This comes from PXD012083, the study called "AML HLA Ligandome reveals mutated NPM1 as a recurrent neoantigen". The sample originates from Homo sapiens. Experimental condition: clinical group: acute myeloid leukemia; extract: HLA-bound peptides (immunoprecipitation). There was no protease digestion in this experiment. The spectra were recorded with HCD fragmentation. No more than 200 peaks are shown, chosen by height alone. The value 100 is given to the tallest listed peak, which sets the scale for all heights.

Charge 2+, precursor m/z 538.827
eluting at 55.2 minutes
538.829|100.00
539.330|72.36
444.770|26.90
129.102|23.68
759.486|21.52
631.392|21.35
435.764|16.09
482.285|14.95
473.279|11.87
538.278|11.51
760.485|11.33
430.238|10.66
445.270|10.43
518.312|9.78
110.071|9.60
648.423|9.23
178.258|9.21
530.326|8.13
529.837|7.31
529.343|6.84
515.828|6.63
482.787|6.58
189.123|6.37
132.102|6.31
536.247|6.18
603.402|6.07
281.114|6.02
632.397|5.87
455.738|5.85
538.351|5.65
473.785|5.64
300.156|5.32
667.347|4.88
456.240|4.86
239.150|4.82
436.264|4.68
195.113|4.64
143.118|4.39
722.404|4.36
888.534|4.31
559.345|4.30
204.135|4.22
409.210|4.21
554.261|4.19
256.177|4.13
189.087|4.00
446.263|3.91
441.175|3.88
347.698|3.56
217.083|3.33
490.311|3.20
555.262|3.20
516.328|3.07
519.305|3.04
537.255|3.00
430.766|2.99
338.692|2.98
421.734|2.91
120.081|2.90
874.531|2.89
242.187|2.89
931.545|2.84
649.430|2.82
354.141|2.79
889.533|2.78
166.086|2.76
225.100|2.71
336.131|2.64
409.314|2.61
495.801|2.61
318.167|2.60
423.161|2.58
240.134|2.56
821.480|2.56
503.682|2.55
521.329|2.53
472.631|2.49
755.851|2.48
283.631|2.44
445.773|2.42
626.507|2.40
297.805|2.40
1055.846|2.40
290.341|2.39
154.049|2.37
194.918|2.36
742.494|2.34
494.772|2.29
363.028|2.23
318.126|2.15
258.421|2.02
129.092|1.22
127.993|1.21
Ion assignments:
132.102,y(1) +L
189.123,y(2) +G
318.167,y(3) +E
446.263,y(4) +K
559.345,y(5) +L
821.480,y(7) +YV
256.177,b(2) +VR
518.312,b(4) +YV
631.392,b(5) +L
759.486,b(6) +K
888.534,b(7) +E
444.770,b(7)++
473.279,b(8)++ +G
300.156,y(3)-H2O
239.150,b(2)-NH3
435.764,b(7)-H2O++
490.311,a(4)
603.402,a(5)
538.829,prec++
436.264,b(7)-H2O++ isotope
445.270,b(7)++ isotope
445.773,b(7)++ 2nd isotope
473.785,b(8)++ isotope
539.330,prec++ isotope
632.397,b(5) isotope
760.485,b(6) isotope
889.533,b(7) isotope
Matches: {"VRYVLKEGL": "confident"}
Elemental formula: C50H85N13O13 | Bonds covered: 6 of 8 | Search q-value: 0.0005 | Taxon: Homo sapiens | Order not fixed by the main ion series: V1-R2, Y3-V4
Looks chimeric with: SEHSIIKDF (2+, m/z 538.27): y(1) 166.086, b(2) 217.083, y(2) 281.114, b(3) 354.141, y(3) 409.210, b(4) 441.175, b(5) 554.261